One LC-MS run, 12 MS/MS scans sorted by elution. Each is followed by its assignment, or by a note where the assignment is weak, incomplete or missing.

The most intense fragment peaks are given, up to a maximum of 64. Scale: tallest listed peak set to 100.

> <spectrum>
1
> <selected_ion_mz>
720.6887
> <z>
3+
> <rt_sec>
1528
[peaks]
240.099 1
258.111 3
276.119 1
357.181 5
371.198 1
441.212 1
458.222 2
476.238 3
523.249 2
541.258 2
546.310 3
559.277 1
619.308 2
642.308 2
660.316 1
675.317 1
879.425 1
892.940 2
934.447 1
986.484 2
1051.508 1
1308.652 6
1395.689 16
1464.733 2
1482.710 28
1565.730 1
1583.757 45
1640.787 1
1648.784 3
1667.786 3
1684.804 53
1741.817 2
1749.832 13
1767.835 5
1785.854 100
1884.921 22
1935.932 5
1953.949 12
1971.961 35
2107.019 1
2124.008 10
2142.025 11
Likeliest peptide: STSVTTTSSASVTTTSN(+0.98)ASGRR, 90%
Precursor mass error: +6.5 ppm
Matched intensity: 85%
Cleavages seen: 11 of 21
Stretches of unproven order: S1-T2, S11-V12, T13-N17, A18-R22
Peak assignments:
mz,ion
1785.854,y18
1684.804,y17
1583.757,y16
1971.961,y20
1482.710,y15
1884.921,y19
1395.689,y14
1953.949,y20-H2O
1308.652,y13
1767.835,y18-H2O
357.181,b4-H2O
258.111,b3-H2O
476.238,b5
546.310,y5
458.222,b5-H2O
986.484,y20++
619.308,y12++
934.447,y19-NH3++
660.316,b7-H2O
1051.508,y10
1565.730,y16-H2O
559.277,b6-H2O
276.119,b3

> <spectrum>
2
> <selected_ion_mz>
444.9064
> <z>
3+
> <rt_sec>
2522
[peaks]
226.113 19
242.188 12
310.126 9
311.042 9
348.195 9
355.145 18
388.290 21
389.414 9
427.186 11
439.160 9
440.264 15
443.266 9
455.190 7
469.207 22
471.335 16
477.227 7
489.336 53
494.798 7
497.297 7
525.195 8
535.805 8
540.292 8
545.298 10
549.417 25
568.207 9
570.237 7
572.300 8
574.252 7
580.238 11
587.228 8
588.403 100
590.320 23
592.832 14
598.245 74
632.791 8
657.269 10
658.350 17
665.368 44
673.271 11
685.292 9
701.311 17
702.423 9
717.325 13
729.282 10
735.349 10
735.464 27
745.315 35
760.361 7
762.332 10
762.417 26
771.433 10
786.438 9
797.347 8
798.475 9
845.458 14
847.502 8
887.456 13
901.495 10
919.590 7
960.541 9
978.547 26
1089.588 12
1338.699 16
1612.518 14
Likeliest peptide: TAAE(-18.01)NEFVTLKK, 50%; alternatively TAAENE(-18.01)FVTLKK, 25%; alternatively T(-18.01)AAENEFVTLKK, 10%
The peaks do not settle the modification site.
Peak assignments (best match):
mz,ion
588.403,y5
598.245,b6
489.336,y4
745.315,b7
735.464,y6
978.547,y8
469.207,b5
388.290,y3
226.113,b3-H2O
471.335,y4-H2O
1089.588,y9
580.238,b6-H2O
545.298,y9++
960.541,y8-H2O
572.300,y10-NH3++
847.502,y7-NH3

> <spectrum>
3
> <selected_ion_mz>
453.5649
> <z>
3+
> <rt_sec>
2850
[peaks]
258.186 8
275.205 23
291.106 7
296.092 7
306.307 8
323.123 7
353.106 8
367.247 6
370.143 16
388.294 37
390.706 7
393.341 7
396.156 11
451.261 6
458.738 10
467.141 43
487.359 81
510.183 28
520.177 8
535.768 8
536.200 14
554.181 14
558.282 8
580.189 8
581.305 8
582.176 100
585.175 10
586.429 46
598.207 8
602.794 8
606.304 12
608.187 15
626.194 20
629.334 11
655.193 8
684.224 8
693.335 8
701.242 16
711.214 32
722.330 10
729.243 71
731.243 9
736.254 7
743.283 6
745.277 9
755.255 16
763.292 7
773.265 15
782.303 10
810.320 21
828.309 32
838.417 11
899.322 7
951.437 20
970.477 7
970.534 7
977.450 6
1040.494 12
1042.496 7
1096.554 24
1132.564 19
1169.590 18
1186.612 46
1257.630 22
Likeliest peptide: TAAENDFVVLKK plus an aluminium ion in place of three protons (+23.958 Da), site not determined, 90%
Peak assignments:
mz,ion
487.359,y4
586.429,y5
1186.612,y10
388.294,y3
275.205,y2
1257.630,y11
626.194,b6
1169.590,y10-NH3
755.255,b7-H2O
773.265,b7
608.187,b6-H2O
629.334,y11++
558.282,y9++
258.186,y2-NH3
598.207,a6
367.247,y6++

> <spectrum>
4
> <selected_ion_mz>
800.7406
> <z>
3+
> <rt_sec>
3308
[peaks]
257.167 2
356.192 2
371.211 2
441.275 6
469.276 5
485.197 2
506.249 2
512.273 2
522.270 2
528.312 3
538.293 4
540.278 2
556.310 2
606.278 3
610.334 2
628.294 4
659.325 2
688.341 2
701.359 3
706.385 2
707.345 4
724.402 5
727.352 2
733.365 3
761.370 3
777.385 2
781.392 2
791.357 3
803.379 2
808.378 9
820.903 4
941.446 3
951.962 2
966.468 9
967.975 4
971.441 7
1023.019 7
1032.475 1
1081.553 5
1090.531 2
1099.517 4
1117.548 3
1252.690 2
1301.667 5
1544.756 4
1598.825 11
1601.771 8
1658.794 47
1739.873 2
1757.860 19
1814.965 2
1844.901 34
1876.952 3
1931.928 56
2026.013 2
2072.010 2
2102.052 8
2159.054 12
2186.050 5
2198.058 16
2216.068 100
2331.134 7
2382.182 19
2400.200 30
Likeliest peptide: AIGGGLSSVGGGSSTIKYTTT(-18.01)SSSSR, 20%; alternatively AIGGGLSSVGGGSSTIKYTTTS(-18.01)SSSR, 15%; alternatively AIGGGLSSVGGGSSTIKYTTTSS(-18.01)SSR, 15%; alternatively AIGGGLSSVGGGSSTIKYTTTSSS(-18.01)SR, 15%; alternatively something else, 35%
The peaks do not settle the modification site.
Peak assignments (best match):
mz,ion
2216.068,y24
1931.928,y20
1658.794,y17
1844.901,y19
2400.200,precursor
1757.860,y18
2198.058,y24-H2O
2159.054,y23
966.468,y20++
808.378,y8
1601.771,y16
2102.052,y22
971.441,y9
1023.019,y21++
724.402,b9-H2O
1301.667,b16
469.276,b6
538.293,b7-H2O
1544.756,y15
820.903,y17-H2O++
606.278,y6
528.312,a7
791.357,y8-NH3
356.192,b5
706.385,b17-H2O++
556.310,b7

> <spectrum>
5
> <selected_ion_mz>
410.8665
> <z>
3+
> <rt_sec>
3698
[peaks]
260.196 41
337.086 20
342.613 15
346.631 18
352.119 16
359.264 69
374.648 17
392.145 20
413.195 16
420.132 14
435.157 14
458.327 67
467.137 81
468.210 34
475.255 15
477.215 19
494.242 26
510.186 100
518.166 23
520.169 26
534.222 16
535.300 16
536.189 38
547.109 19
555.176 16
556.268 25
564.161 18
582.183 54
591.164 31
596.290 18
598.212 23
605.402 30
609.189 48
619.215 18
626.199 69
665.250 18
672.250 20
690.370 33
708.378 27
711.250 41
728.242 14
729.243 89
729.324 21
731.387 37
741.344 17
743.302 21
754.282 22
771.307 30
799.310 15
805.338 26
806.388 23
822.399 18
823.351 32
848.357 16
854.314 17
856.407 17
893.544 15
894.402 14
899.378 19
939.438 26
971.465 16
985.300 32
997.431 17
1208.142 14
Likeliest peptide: TAAENDFVVLK plus an aluminium ion in place of three protons (+23.958 Da), site not determined, 90%
Peak assignments:
mz,ion
626.199,b6
359.264,y3
458.327,y4
260.196,y2
605.402,y5
494.242,y8++
556.268,y10-H2O++

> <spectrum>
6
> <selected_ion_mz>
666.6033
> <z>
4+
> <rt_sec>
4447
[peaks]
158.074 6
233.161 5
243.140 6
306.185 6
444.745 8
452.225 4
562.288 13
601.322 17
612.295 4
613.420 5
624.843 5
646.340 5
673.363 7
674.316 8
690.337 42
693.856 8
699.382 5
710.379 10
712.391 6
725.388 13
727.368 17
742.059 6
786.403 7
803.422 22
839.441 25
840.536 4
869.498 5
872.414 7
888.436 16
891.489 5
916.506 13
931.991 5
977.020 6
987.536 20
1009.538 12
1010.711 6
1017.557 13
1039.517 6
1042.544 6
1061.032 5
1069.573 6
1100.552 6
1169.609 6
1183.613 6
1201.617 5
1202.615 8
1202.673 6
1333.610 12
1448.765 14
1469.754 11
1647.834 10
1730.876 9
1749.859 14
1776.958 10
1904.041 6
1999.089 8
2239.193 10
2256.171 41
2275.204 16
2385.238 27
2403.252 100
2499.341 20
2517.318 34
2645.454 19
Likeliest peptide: FLEQQNKVLDTKW(+15.99)TLLQEQGTK, 75%; alternatively something else, 25%
Peak assignments:
mz,ion
2403.252,y20
690.337,y6
2256.171,y19-H2O
2517.318,b21
2385.238,y20-H2O
839.441,y21+++
803.422,y7
2499.341,y21-NH3
987.536,b8
601.322,y10-H2O++
1448.765,y12
1017.557,y9
916.506,y8
562.288,y5
1009.538,y17++
1730.876,b14-NH3
1202.615,y10-NH3
786.403,y7-NH3
673.363,y17+++
1904.041,y16
1042.544,b17-H2O++
1201.617,y10-H2O
233.161,a2

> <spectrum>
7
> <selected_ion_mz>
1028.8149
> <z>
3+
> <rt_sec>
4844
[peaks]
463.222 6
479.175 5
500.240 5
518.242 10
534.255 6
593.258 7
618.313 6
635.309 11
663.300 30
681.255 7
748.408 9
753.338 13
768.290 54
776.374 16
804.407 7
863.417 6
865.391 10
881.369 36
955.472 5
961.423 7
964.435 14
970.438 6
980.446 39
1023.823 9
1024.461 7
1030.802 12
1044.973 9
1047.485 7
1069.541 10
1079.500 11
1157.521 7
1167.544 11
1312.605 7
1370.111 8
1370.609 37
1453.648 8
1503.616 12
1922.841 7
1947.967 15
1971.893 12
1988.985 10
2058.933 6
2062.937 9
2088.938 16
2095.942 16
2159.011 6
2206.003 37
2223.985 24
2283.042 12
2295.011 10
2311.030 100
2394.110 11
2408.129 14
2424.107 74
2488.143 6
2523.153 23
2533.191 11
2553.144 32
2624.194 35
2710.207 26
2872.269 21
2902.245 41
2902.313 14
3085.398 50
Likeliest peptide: VLYDAELSQMQTHVSDTSVVLSM(+31.99)DNNR, 35%; alternatively something else, 65%
Peak assignments:
mz,ion
768.290,y6
980.446,y8
881.369,y7
2523.153,y22
2872.269,y25
1079.500,y9
2394.110,y21
518.242,y4
681.255,y5
804.407,b7
1024.461,y18-H2O++
463.222,int. VLSM(+31.99)
479.175,int. YDAE

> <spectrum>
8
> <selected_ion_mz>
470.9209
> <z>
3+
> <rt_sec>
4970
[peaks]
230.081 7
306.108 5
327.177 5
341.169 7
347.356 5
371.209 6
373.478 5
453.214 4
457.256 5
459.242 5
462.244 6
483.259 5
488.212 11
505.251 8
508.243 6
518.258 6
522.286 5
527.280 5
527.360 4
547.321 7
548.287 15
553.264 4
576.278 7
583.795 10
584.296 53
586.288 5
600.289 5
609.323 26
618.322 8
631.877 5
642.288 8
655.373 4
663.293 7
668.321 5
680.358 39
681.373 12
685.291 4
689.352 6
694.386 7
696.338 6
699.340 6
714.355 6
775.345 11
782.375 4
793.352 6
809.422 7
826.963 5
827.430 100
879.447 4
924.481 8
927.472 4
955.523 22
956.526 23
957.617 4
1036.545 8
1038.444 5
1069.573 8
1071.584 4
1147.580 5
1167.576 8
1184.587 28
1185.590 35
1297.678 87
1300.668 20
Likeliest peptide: LLN(+0.98)NKFASFIDK, 70%; alternatively LLNN(+0.98)KFASFIDK, 30%
The peaks do not settle the modification site.
Peak assignments (best match):
mz,ion
827.430,y7
1297.678,y11
680.358,y6
1185.590,y10 13C
1184.587,y10
609.323,y5
956.526,y8 13C
955.523,y8
583.795,y10-H2O++
1069.573,y9
1036.545,b9
1167.576,y10-NH3
809.422,y7-H2O
522.286,y4
453.214,int. FASF

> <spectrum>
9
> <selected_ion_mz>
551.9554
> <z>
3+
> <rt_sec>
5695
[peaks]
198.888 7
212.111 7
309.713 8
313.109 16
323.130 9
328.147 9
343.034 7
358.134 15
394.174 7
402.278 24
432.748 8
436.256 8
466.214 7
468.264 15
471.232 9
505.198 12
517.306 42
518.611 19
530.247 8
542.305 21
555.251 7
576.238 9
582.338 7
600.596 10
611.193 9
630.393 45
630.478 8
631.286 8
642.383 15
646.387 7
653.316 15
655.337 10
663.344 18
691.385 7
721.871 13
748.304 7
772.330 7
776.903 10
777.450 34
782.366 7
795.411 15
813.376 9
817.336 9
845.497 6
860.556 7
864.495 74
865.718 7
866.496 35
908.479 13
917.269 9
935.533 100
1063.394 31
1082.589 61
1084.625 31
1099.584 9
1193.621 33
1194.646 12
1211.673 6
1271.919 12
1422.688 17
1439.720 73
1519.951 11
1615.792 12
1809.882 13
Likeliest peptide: TLNN(+0.98)QFASFIDKVR, 80%; alternatively TLNNQ(+0.98)FASFIDKVR, 10%; alternatively TLN(+0.98)NQFASFIDKVR, 5%
The peaks do not settle the modification site.
Peak assignments (best match):
mz,ion
935.533,y8
864.495,y7
1439.720,y12
1082.589,y9
630.393,y5
517.306,y4
777.450,y6
1193.621,y10-NH3
402.278,y3
663.344,y11++
1422.688,y12-NH3
468.264,y8++
358.134,int. NN(+0.98)Q
505.198,int. NN(+0.98)QF
776.903,y13++
432.748,y7++
555.251,b5-NH3

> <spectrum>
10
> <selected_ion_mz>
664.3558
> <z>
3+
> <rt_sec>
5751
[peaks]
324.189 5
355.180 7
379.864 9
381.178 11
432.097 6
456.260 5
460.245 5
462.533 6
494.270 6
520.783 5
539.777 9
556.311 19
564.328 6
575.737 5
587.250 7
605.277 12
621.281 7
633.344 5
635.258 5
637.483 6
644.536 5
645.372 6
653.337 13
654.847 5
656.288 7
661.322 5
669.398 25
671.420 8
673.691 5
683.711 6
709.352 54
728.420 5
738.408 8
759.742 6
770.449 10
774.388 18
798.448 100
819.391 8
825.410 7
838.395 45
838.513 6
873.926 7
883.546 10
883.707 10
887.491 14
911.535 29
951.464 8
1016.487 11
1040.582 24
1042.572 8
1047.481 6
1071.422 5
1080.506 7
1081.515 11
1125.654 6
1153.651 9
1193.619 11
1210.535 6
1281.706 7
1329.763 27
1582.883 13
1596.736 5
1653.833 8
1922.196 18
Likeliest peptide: RTLQGLEIELQ(+0.98)SQLSM(+15.99)K, 50%; alternatively RTIQGLEIELQ(+0.98)SQLSM(+15.99)K, 50%
Leucine and isoleucine cannot be told apart here.
Peak assignments (best match):
mz,ion
798.448,b7
709.352,y6
838.395,y7
911.535,b8
669.398,b6
1040.582,b9
556.311,b5
1193.619,y10
381.178,y3
770.449,a7
1153.651,b10
951.464,y8
1080.506,y9
355.180,y6++
494.270,y4
1125.654,a10
456.260,b8++
633.344,b11-NH3++
520.783,b9++

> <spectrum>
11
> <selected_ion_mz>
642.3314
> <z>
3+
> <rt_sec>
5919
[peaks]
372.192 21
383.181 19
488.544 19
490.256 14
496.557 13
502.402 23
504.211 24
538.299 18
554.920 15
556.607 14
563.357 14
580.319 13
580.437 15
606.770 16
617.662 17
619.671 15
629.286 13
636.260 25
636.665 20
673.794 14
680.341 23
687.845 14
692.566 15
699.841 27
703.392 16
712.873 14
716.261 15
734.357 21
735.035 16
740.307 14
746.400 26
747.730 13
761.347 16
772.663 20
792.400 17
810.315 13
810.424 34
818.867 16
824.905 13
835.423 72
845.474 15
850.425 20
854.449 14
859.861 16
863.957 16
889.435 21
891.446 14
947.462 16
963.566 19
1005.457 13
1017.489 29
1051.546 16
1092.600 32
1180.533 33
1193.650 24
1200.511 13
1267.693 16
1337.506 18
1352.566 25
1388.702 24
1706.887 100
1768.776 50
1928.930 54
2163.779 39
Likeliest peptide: FASFIDKVQFLEQQN(-17.03)K, 25%; alternatively FASFIDKVQFLEQQ(-17.03)NK, 10%; alternatively FASFIDKVQFLEQ(-17.03)QNK, 5%; alternatively something else, 60%
The peaks do not settle the modification site.
Peak assignments (best match):
mz,ion
1706.887,y14
810.424,y13++
1017.489,y8
680.341,y11++
372.192,y3
889.435,y7
636.665,precursor-NH3+++
792.400,b7-NH3
891.446,b8-NH3
629.286,y5

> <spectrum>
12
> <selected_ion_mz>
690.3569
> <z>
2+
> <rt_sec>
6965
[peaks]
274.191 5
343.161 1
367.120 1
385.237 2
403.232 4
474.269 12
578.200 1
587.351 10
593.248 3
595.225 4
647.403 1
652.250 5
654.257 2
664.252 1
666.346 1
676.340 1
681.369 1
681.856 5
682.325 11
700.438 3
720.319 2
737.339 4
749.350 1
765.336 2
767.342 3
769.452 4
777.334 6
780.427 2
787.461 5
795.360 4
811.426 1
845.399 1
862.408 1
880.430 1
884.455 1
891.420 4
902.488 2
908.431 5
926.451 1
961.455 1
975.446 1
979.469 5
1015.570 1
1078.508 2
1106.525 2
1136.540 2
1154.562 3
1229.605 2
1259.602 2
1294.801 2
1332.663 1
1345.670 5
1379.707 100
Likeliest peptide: NLDLDSIIAEVR + a sodium ion in place of a proton (+21.982 Da) (site open), 90%
Peak assignments:
mz,ion
1379.707,precursor
474.269,y4
587.351,y5
787.461,y7
274.191,y2
681.856,precursor-NH3++
403.232,y3
769.452,y7-H2O
593.248,b5
700.438,y6
1106.525,b10
385.237,y7-H2O++
343.161,b3
681.369,precursor-H2O++

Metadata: Species sampled: Homo sapiens. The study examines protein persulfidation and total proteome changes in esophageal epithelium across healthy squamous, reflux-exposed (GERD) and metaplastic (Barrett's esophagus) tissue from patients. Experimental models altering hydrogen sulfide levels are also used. Experimental condition: material: esophageal biopsy. enzyme=trypsin. Instrument = timsTOF Pro 2.